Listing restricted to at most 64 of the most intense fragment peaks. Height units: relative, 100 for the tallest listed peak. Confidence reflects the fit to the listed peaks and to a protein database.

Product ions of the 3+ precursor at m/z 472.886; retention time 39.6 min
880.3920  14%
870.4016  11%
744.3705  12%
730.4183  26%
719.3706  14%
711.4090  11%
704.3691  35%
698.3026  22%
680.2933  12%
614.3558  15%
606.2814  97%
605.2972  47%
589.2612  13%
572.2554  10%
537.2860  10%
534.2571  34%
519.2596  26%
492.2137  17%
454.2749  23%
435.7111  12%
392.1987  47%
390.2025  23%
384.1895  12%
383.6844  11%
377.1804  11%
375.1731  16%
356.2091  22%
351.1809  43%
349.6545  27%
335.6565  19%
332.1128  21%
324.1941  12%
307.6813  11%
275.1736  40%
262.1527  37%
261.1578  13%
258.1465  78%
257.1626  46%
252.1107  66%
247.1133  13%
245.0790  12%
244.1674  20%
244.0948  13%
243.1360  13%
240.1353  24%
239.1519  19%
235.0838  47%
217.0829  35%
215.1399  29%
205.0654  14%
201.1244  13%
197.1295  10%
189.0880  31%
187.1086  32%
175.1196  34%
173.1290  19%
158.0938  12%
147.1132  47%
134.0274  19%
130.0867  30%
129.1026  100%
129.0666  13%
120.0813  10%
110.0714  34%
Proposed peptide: NHVK(cm)C(cm)ISEDQK [fair]
Ions assigned: 147.1132 (y1); 275.1736 (y2); 390.2025 (y3); 606.2814 (y5); 719.3706 (y6); 880.3920 (y7); 252.1107 (b2); 351.1809 (b3); 537.2860 (b4); 698.3026 (b5); 349.6545 (b5++); 129.1026 (y1-H2O); 130.0867 (y1-NH3); 257.1626 (y2-H2O); 258.1465 (y2-NH3); 589.2612 (y5-NH3); 235.0838 (b2-NH3); 680.2933 (b5-H2O); 332.1128 (internal SED); 110.0714 (imm. H)

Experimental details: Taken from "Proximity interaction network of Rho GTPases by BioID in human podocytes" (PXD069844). Sample origin: Homo sapiens. Sample details: material: immortalized podocytes, streptavidin pulldown; treatment: BioID bait Rac1; genotype: wild type. The proteins were cleaved with trypsin. Instrument | Orbitrap Fusion.